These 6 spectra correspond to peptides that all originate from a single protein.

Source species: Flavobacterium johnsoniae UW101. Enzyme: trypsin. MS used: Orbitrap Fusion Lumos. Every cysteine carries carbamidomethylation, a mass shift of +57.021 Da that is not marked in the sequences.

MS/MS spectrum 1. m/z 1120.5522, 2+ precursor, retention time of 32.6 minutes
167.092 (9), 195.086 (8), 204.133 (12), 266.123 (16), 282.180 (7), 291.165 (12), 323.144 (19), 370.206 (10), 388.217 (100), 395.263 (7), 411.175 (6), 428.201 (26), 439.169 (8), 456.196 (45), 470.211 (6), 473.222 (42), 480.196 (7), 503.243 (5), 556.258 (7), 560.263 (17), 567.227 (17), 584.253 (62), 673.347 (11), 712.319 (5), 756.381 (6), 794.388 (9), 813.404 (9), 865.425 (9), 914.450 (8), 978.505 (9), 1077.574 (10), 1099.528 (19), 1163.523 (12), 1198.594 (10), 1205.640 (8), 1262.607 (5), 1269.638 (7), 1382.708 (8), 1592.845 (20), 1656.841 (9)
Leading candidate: NFGHQPIALVGGATGM[Oxidation]IGDPSGK - confident, 99%
Peak identities:
167.092  int(GH-CO)
195.086  int(GH)
204.133  y2
266.123  int(HQ)
282.180  int(PIA)
291.165  y3
323.144  int(GHQ)
370.206  y4-H2O
388.217  y4
395.263  int(PIAL)
428.201  a4
439.169  b4-NH3
456.196  b4
470.211  int(FGHQ)
503.243  y5
556.258  a5
560.263  y6
567.227  b5-NH3
584.253  b5
673.347  y7
756.381  y8-CH4SO
794.388  b7
813.404  y9-CH4SO
865.425  b8
914.450  y10-CH4SO
978.505  b9
1077.574  b10
1099.528  y13-CH4SO
1163.523  y13
1198.594  y14-CH4SO
1262.607  y14
1592.845  y18-CH4SO
1656.841  y18

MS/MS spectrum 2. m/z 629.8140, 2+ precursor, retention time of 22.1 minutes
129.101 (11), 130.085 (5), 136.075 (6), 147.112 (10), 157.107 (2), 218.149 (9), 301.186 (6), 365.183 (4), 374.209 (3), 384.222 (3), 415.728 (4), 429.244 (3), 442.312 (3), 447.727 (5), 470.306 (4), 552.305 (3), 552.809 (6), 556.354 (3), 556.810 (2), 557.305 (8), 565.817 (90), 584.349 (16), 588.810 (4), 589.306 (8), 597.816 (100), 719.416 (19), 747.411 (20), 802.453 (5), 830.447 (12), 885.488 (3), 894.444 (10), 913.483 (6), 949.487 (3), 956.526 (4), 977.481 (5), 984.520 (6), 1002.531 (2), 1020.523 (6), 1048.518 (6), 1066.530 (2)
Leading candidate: RITVNYM[Oxidation]M[Oxidation]AK - confident, 99%
Peak identities:
129.101  y1-H2O
130.085  y1-NH3
136.075  imm Y
147.112  y1
218.149  y2
301.186  y3-CH4SO
365.183  y3
374.209  b6++
442.312  a4
447.727  b7++
470.306  b4
556.354  a5
584.349  b5
597.816  prec-CH4SO++
719.416  a6
747.411  b6
830.447  b7-CH4SO
894.444  b7
977.481  b8-CH4SO
1048.518  b9-CH4SO

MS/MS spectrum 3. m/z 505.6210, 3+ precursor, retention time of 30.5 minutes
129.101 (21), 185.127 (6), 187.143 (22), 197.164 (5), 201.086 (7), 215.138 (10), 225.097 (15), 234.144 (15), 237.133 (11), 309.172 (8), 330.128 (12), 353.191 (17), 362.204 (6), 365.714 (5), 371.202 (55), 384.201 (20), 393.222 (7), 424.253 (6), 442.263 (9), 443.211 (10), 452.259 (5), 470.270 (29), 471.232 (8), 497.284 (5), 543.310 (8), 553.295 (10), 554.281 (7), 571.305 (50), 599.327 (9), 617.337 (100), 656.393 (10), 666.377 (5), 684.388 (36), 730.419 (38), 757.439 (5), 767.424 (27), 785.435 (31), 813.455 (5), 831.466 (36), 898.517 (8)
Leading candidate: KLAEEITIFVHSK - confident, 99%
Peak identities:
129.101  y1-H2O
185.127  int(LA)
187.143  int(IT-CO)
201.086  int(AE)
215.138  int(IT)
225.097  int(HS)
234.144  y2
237.133  int(VH)
309.172  y5++
330.128  int(AEE)
353.191  y3-H2O
362.204  int(TIF)
365.714  y6++
371.202  y3
384.201  int(FVH)
393.222  b7++
424.253  b4-H2O
442.263  b4
443.211  int(LAEE)
452.259  y4-H2O
470.270  y4
471.232  int(FVHS)
497.284  int(IFVH)
543.310  a5
553.295  b5-H2O
554.281  b5-NH3
571.305  b5
599.327  y5-H2O
617.337  y5
656.393  a6
666.377  b6-H2O
684.388  b6
730.419  y6
757.439  a7
767.424  b7-H2O
785.435  b7
813.455  y7-H2O
831.466  y7
898.517  b8

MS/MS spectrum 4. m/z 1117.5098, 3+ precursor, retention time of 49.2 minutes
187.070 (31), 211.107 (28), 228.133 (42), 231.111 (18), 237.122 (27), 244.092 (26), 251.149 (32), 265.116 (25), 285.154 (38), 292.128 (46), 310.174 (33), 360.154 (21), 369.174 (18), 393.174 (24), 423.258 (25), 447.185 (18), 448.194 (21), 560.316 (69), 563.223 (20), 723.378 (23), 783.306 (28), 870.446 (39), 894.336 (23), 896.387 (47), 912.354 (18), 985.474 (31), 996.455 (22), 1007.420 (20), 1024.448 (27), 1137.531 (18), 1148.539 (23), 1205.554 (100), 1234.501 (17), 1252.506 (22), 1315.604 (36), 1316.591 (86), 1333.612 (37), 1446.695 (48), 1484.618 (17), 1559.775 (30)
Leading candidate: INGEGEGMSFTEFTYQLIQGYDFYHLYK - confident, 99%
Peak identities:
187.070  int(GE)
211.107  b2-NH3
228.133  b2
237.122  int(TY-CO)
244.092  int(GEG)
251.149  int(HL)
265.116  int(TY)
285.154  b3
292.128  int(YQ)
310.174  y2
393.174  int(TYQ)
423.258  y3
448.194  int(FYH)
560.316  y4
563.223  int(DFYH)
723.378  y5
870.446  y6
985.474  y7
1148.539  y8
1205.554  y9
1234.501  b12-H2O
1252.506  b12
1315.604  y10-H2O
1316.591  y10-NH3
1333.612  y10
1446.695  y11
1559.775  y12

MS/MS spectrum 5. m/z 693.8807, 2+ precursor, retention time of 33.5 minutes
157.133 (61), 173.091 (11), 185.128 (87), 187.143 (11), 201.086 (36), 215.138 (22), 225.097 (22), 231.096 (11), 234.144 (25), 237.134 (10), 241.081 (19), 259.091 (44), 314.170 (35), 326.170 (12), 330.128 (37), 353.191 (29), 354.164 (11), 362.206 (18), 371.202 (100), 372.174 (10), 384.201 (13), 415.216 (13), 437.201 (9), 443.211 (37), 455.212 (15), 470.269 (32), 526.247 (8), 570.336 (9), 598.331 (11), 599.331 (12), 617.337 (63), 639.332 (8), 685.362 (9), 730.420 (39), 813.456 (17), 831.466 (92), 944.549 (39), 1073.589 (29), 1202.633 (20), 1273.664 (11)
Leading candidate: LAEEITIFVHSK - confident, 99%
Peak identities:
157.133  a2
173.091  int(AE-CO)
185.128  b2
187.143  int(IT-CO)
201.086  int(AE)
215.138  int(IT)
225.097  int(HS)
231.096  int(EE-CO)
234.144  y2
237.134  int(VH)
241.081  int(EE-H2O)
259.091  int(EE)
314.170  b3
330.128  int(AEE)
353.191  y3-H2O
354.164  int(EEI-H2O)
362.206  int(TIF)
371.202  y3
372.174  int(EEI)
384.201  int(FVH)
415.216  a4
443.211  b4
470.269  y4
599.331  y5-H2O
617.337  y5
639.332  b6-H2O
685.362  prec-NH3++
730.420  y6
813.456  y7-H2O
831.466  y7
944.549  y8
1073.589  y9
1202.633  y10
1273.664  y11

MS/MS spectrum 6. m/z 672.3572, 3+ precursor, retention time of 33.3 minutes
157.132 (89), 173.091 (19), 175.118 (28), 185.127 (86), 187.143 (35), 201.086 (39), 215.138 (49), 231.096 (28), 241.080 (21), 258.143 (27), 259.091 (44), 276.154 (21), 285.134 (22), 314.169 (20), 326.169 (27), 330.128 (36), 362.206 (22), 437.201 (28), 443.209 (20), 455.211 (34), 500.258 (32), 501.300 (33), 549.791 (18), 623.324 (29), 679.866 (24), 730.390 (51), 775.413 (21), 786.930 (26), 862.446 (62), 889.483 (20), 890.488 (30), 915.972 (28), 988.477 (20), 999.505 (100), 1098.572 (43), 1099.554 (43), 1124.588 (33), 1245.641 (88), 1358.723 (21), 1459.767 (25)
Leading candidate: LAEEITIFVHSKEELEK - confident, 99%
Peak identities:
157.132  a2
173.091  int(AE-CO)
185.127  b2
187.143  int(IT-CO)
201.086  int(AE)
215.138  int(IT)
231.096  int(EE-CO)
241.080  int(EE-H2O)
258.143  y2-H2O
259.091  int(EE)
276.154  y2
314.169  b3
330.128  int(AEE)
362.206  int(TIF)
443.209  b4
500.258  y8++
549.791  y9++
623.324  y10++
679.866  y11++
730.390  y12++
775.413  y6
786.930  y13++
862.446  y7
915.972  y15++
999.505  y8
1098.572  y9
1245.641  y10
1358.723  y11
1459.767  y12

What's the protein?
Tyrosine--tRNA ligase (tyrS, A5FMI1).

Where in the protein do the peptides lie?
NFGHQPIALVGGATGMIGDPSGK (59-81), RITVNYMMAK (142-151), INGEGEGMSFTEFTYQLIQGYDFYHLYK (158-185), KLAEEITIFVHSK (301-313), LAEEITIFVHSK (302-313), LAEEITIFVHSKEELEK (302-318).

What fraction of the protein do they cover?
Of 431 residues, they cover 79 (18%).